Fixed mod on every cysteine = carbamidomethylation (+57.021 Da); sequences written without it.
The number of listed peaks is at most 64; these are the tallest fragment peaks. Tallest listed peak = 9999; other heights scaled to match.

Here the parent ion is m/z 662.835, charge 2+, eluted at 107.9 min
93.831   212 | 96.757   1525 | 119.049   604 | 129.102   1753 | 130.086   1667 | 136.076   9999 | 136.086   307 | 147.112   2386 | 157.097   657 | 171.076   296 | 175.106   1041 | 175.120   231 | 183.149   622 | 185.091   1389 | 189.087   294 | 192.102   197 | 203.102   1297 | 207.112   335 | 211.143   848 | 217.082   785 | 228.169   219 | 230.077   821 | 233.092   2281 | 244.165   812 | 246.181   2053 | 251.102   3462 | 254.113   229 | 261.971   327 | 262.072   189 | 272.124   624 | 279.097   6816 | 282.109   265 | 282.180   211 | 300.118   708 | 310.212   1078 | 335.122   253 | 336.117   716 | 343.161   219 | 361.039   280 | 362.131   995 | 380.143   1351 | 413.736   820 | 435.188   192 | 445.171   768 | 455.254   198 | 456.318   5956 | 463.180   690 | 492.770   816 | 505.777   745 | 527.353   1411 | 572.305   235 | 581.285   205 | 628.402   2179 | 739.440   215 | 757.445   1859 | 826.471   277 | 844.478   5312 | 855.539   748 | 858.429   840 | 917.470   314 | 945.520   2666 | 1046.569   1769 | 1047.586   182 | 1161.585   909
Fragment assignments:
136.08	Imm-Y
279.10	b2
456.32	y4
844.48	y8
251.10	a2
945.52	y9
147.11	y1
628.40	y6
246.18	y2
757.45	y7
1046.57	y10
129.10	y1-H2O
130.09	y1-NH3
527.35	y5
185.09	internal TT-H2O
380.14	b3
203.10	internal TT
310.21	internal PIV
175.11	internal TT-CO
362.13	b3-H2O
1161.59	y11
211.14	internal PI
413.74	y8-H2O^2+
217.08	internal DT
463.18	b4-H2O
183.15	internal PI-CO
171.08	internal TS-H2O
189.09	internal TS
826.47	y8-H2O
228.17	y2-H2O
739.44	y7-H2O
282.18	internal API
Candidate: YDTTSETAPIVK
Confidence: very high, 99%
Explained intensity: 79% | Cleavages seen: 10 of 11 | Protein: V-type proton ATPase subunit a (TRIADDRAFT_63669, B3RPL7) | Neutral mass: 1323.655 Da

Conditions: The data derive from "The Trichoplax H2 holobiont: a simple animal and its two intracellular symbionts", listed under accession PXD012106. Organism of origin: Trichoplax sp. H2. Sample conditions: material: whole animals. Protease used: trypsin. Acquisition: HCD on Q Exactive.